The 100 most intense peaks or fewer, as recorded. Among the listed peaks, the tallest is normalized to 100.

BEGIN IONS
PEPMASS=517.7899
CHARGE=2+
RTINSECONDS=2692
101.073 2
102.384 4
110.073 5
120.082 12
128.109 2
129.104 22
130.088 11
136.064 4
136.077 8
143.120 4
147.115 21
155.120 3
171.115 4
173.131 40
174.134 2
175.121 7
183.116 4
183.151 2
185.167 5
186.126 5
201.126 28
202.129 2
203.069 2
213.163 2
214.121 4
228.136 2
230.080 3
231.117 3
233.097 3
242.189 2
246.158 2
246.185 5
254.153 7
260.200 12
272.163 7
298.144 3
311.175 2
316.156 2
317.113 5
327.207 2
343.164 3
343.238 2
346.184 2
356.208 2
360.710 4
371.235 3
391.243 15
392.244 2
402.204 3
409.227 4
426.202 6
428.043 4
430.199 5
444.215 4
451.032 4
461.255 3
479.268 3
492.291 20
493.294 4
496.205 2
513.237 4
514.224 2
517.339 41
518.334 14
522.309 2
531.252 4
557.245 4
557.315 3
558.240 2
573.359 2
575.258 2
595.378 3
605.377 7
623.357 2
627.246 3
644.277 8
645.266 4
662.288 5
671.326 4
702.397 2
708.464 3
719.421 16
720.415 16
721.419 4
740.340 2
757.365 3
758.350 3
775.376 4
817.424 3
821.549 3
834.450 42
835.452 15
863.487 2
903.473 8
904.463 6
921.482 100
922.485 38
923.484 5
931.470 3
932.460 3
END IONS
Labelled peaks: y1 +K at 147.12, y2 +L at 260.20, y3 +M at 391.24, y4 +T at 492.29, y5 +L at 605.38, y6 +N at 719.42, y7 +D at 834.45, y8 +S at 921.48, b2 +IS at 201.13, b3 +D at 316.16, b4 +N at 430.20, b7 +LTM at 775.38, y1-18 at 129.10, y1-17 at 130.09, y2-18 at 242.19, y6-17 at 702.40, y7-17 at 817.42, y8-18 at 903.47, y8-17 at 904.46, b2-18 at 183.12, b3-18 at 298.14, b7-18 at 757.37, b7-17 at 758.35, a2 at 173.13, a4 at 402.20, int. SD at 203.07, int. NL at 228.14, int. DN at 230.08, int. TM at 233.10, int. SDN at 317.11, int. DNL at 343.16, int. LTM at 346.18, int. DNLT at 444.22, a2 M+1 at 174.13, b2 M+1 at 202.13, y3 M+1 at 392.24, y4 M+1 at 493.29, y7 M+1 at 835.45, y8 M+1 at 922.49, y8 M+2 at 923.48
Likeliest peptide: ISDNLTMLK
Assignment confidence: 0.99
Alternatives: none close
Mods: none
Chemical formula: C44H79N11O15S
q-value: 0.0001
Observed mass: 1033.565 Da
Stretches of unproven order: none

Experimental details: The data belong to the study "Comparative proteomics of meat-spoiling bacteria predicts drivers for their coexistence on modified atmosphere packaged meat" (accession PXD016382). Sample conditions: material: bacterial cells; medium: meat simulation medium; time: exponential growth phase. The protein sample was treated with trypsin for digestion. MS instrument: Q Exactive HF-X | fragmentation: HCD.